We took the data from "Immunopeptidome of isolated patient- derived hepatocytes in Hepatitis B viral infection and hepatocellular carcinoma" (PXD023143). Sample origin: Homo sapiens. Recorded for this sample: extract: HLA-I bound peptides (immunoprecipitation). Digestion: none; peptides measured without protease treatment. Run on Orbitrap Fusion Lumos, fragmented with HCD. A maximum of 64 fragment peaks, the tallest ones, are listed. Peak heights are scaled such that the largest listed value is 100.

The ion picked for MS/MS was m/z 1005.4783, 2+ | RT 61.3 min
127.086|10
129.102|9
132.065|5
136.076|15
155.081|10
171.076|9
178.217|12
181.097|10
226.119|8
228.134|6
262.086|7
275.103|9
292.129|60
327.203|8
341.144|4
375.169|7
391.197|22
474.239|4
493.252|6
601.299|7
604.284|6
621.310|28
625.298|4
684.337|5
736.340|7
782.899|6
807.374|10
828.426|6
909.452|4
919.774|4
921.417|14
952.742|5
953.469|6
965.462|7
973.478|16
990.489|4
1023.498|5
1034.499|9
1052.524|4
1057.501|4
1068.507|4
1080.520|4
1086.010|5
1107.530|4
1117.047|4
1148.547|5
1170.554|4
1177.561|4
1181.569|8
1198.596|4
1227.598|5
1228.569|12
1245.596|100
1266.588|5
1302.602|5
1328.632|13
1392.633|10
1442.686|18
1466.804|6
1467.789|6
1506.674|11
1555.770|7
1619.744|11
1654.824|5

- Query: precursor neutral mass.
  2008.942 Da, from (m/z − 1.00728) × 2.

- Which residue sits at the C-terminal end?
  F (phenylalanine).

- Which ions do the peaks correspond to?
  - y4+, 493.252
- y5+ +Q, 621.310
- y6+ +D, 736.340
- y7+ +A, 807.374
- y8+ +N, 921.417
- y9+ +L, 1034.499
- y10+ +N, 1148.547
- y11+ +P, 1245.596
- y12+ +M(+15.99), 1392.633
- y13+ +N, 1506.674
- b2+ +YQ, 292.129
- b3+ +V, 391.197
- y5-NH3+, 604.284
- y11-NH3+, 1228.569
- y12-CH4SO+, 1328.632
- y13-CH4SO+, 1442.686
- y14-CH4SO+, 1555.770
- y15-CH4SO+, 1654.824
- b2-NH3+, 275.103
- b5-NH3+, 601.299
- p-CH4SO++, 973.478
- int(QV), 228.134
- int(NM(+15.99)), 262.086
- int(VLN), 327.203
- int(LNM(+15.99)), 375.169
- int(VLNM(+15.99)), 474.239
- int(PNLNAD), 625.298
- immonium Y, 136.076

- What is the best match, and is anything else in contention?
  YQVLNM(+15.99)PNLNADQRNGF [0.99]

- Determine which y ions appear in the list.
  y4, y5, y6, y7, y8, y9, y10, y11, y12 and y13.

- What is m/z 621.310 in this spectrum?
  m/z 621.310 represents y5+, namely the last 5 residues (QRNGF), charge 1+.

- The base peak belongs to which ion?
  The ion at m/z 1245.596 is y11+, corresponding to the last 11 residues (PNLNADQRNGF), charge 1+.